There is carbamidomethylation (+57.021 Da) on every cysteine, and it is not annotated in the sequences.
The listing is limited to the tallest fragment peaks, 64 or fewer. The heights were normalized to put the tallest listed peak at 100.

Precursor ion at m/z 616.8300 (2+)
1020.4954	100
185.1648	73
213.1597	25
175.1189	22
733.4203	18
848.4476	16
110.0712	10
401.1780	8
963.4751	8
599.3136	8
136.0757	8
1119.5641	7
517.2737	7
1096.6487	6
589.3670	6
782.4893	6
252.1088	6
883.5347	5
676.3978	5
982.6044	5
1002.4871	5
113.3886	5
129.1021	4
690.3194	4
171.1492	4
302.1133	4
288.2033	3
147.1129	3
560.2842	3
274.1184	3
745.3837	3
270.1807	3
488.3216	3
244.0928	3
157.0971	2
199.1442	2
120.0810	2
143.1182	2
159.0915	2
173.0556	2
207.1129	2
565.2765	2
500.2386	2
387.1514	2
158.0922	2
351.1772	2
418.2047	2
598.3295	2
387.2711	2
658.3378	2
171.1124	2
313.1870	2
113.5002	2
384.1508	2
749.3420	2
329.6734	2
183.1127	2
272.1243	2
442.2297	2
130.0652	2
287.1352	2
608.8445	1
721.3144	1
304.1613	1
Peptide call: LVGDDGSTTVLR
Probability correct: 99%
Precursor mass error: +3.7 ppm
Bond coverage: 11 of 11
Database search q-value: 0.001
Fragment ions:
129.1021,internal-VG-CO
157.0971,internal-VG
158.0922,y1-NH3
173.0556,internal-GD
175.1189,y1
185.1648,a2
213.1597,b2
270.1807,b3
272.1243,internal-VGD
288.2033,y2
387.1514,internal-VGDD
387.2711,y3
488.3216,y4
500.2386,b5
560.2842,y11++
589.3670,y5
676.3978,y6
733.4203,y7
848.4476,y8
963.4751,y9
1002.4871,y10-H2O
1020.4954,y10
1119.5641,y11

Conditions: The protease here was trypsin. For these measurements the instrument was Orbitrap Exploris 480 and fragmentation was done by HCD.